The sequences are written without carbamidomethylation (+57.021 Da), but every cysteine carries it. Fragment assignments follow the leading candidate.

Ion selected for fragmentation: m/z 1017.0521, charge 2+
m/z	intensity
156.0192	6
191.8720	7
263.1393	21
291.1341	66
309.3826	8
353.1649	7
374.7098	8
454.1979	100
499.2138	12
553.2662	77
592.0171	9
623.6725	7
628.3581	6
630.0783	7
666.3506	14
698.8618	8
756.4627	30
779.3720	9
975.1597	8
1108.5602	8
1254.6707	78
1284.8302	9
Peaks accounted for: [(263.14, "a2"), (291.13, "b2"), (454.20, "b3"), (499.21, "internal PGGSAE"), (553.27, "b4"), (666.35, "b5"), (756.46, "y7"), (1254.67, "y13")]
Shortlist:
- (+26.02)-TYYVLLPGGSAEPTVAQIK (40%)
Observed mass: 2032.090 Da

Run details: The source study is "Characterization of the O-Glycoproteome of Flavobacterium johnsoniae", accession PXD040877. Taxon: Flavobacterium johnsoniae UW101. Sample details: strain: UW101; extract: SDS-PAGE gel bands, trypsin digest. For digestion, trypsin was used. Measurements were performed with Orbitrap Fusion Lumos as the instrument.